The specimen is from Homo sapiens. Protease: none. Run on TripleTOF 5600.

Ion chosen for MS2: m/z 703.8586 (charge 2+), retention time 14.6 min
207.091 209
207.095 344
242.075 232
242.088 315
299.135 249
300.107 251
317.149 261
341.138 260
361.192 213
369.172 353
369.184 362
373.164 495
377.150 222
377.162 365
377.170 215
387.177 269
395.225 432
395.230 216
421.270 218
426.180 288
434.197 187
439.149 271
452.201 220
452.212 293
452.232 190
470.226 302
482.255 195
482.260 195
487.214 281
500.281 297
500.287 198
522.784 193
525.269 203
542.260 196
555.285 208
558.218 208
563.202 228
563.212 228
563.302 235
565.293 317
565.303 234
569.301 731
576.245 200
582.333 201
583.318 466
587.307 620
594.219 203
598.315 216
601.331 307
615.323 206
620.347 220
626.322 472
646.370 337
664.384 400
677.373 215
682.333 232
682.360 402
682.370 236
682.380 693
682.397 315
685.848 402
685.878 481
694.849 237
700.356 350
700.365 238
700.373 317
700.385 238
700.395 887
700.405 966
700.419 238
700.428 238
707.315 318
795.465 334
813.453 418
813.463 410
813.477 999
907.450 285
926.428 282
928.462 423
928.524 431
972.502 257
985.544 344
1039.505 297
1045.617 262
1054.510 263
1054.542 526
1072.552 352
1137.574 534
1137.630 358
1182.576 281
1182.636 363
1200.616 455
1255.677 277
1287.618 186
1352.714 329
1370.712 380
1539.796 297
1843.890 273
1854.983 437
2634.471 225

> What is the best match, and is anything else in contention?
LPTTSTVIDGSQST, probability 99%

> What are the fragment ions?
y2 = 207.095, y3-H2O = 317.149, b4-H2O = 395.230, b5-H2O = 482.260, b5 = 500.281, y6-H2O = 576.245, b6-H2O = 583.318, internal PTTSTV = 587.307, y6 = 594.219, b6 = 601.331, b7-H2O = 682.380, precursor-H2O++ = 694.849, b7 = 700.385, y7 = 707.315, b8-H2O = 795.465, b8 = 813.477, y9 = 907.450, b9 = 928.524, b10 = 985.544, b11-H2O = 1054.542, b11 = 1072.552, b12-H2O = 1182.576, b12 = 1200.616, b13 = 1287.618